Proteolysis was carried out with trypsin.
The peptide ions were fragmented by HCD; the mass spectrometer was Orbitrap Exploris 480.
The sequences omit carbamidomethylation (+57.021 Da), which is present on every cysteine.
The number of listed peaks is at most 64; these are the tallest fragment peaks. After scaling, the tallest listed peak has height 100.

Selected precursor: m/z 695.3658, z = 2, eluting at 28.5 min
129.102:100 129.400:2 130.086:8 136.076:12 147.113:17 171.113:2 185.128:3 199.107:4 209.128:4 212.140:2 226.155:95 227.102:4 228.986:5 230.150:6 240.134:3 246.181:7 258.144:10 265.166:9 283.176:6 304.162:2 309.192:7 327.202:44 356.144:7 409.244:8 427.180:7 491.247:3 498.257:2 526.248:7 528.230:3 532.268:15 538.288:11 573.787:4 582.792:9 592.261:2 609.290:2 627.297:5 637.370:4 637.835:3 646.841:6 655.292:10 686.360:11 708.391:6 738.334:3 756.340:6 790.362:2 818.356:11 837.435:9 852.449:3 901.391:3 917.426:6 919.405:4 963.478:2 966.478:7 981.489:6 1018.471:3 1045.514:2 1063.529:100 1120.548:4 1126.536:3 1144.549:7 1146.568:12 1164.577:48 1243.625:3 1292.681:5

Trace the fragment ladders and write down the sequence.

The 2+ precursor at m/z 695.3658 corresponds to a neutral mass of 1388.717 Da.

y ions read from the C-terminal end; the starting point is water plus a proton (19.018):
y1 147.113: +128.095 = K
y2 246.181: +99.068 = V
y3 409.244: +163.063 = Y
y4 538.288: +129.044 = E
y6 708.391: +170.103 = possibly A + V, or G + L/I
y7 837.435: +129.044 = E
y8 966.478: +129.043 = E
y9 1063.529: +97.051 = P
y10 1164.577: +101.048 = T
y11 1292.681: +128.104 = K
Beyond the last y ion, up to the whole peptide (MH+): 97.04 = P

Reading the b ions from the N-terminus, with a proton (1.007) as the start:
b2 226.155: +225.148 = possibly K + P
b3 327.202: +101.047 = T
b 852.449: +525.247 = a gap, left open
b 981.489: +129.040 = E
b 1144.549: +163.060 = Y
b 1243.625: +99.076 = V
The whole peptide (MH+ - H2O) lies 128.09 above the last b ion, matching K

Combined: PKTPEE<170.103>EYVK. These steps give only the mass of each gap.

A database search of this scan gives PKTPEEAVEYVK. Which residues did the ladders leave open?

The gap of 170.103 is AV, calculated 170.106.
Whole peptide: calculated 1388.719 Da, measured 1388.717.

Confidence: confident
Marked peaks: 129.102 (y1-18), 130.086 (y1-17), 136.076 (immonium Y), 147.113 (y1), 171.113 (AV internal), 199.107 (TP internal), 209.128 (b2-17), 212.140 (KT-18 internal), 226.155 (b2), 227.102 (PE internal), 230.150 (KT internal), 246.181 (y2), 309.192 (b3-18), 327.202 (b3), 356.144 (PEE internal), 409.244 (y3), 427.180 (PEEA internal), 491.247 (b9^2+), 526.248 (PEEAV internal), 532.268 (y9^2+), 538.288 (y4), 573.787 (y10-18^2+), 582.792 (y10^2+), 637.835 (y11-18^2+), 646.841 (y11^2+), 655.292 (PEEAVE internal), 686.360 (prec-18^2+), 708.391 (y6), 837.435 (y7), 852.449 (b8), 963.478 (b9-18), 966.478 (y8), 981.489 (b9), 1045.514 (y9-18), 1063.529 (y9), 1126.536 (b10-18), 1144.549 (b10), 1146.568 (y10-18), 1164.577 (y10), 1243.625 (b11), 1292.681 (y11)